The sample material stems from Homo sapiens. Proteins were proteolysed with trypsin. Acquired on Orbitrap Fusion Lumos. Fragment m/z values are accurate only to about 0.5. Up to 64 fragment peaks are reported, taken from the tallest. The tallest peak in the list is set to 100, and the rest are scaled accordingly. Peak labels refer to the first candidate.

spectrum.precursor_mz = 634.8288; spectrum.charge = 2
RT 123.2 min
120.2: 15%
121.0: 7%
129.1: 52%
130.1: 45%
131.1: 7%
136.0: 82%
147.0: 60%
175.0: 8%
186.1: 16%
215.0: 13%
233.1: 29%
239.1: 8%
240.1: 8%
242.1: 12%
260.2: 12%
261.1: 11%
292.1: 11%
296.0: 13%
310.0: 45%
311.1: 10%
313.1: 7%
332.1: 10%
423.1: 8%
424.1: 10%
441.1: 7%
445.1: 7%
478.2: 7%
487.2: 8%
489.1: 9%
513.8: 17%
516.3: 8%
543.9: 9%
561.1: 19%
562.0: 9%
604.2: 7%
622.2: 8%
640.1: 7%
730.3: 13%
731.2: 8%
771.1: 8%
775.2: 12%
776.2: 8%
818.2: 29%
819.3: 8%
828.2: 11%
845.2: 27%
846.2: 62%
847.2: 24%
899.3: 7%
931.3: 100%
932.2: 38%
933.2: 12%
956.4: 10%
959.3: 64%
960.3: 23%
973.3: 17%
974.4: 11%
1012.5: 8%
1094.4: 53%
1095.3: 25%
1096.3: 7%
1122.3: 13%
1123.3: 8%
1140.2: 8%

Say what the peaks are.
147.0 = y1 +K, 310.0 = y2 +Y, 423.1 = y3 +L, 313.1 = y5++ +MA, 441.1 = y8++ +QAG, 516.3 = b4, 775.2 = b7 +AGM, 846.2 = b8 +A, 959.3 = b9 +L, 1122.3 = b10 +Y, 129.1 = y1-H2O, 292.1 = y2-H2O, 242.1 = b2-H2O, 828.2 = b8-H2O, 818.2 = a8, 136.0 = imm(Y), 776.2 = b7 iso1, 847.2 = b8 iso1, 960.3 = b9 iso1, 1123.3 = b10 iso1

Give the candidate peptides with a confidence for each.
KMQQAGMALYK
Probability: 99%

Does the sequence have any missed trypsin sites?
The enzyme failed to cut after K1, giving a count of 1.

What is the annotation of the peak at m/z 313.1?
The m/z 313.1 peak is y5++, meaning the last 5 residues (MALYK), charge 2+.